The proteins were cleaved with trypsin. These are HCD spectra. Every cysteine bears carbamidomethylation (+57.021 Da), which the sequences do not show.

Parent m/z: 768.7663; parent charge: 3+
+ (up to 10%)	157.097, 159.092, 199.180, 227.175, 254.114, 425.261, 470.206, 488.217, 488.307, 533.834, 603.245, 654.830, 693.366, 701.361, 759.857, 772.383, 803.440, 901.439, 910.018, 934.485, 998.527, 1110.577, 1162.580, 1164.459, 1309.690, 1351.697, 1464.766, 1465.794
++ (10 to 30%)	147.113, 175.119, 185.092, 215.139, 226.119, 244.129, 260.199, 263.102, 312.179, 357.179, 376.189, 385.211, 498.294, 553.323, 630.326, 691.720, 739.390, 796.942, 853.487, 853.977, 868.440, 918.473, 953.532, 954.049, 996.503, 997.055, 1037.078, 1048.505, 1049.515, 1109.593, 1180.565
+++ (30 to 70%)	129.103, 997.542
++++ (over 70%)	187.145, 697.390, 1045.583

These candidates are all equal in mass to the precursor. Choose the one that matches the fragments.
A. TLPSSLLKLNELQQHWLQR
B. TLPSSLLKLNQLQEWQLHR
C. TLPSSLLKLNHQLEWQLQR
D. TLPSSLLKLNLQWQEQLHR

The answer is B. Matched b and y ions per candidate: 11 for A, 17 for B, 10 for C and 14 for D.

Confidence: very strong, 99%
Labelled peaks: {"internal PS-28": 157.10, "Imm-W": 159.09, "y1": 175.12, "internal PS": 185.09, "a2": 187.15, "internal LL-28": 199.18, "b2": 215.14, "internal LL": 227.18, "y2": 312.18, "internal LPSS": 385.21, "y3": 425.26, "internal PSSLL": 498.29, "y4": 553.32, "y17^3+": 697.39, "y5": 739.39, "y12^2+": 796.94, "y13^2+": 853.49, "y6": 868.44, "y14^2+": 910.02, "y15^2+": 953.53, "y7": 996.50, "b17^2+": 997.06, "y17-17^2+": 1037.08, "y17^2+": 1045.58, "y8": 1109.59, "y10": 1351.70, "y11": 1464.77}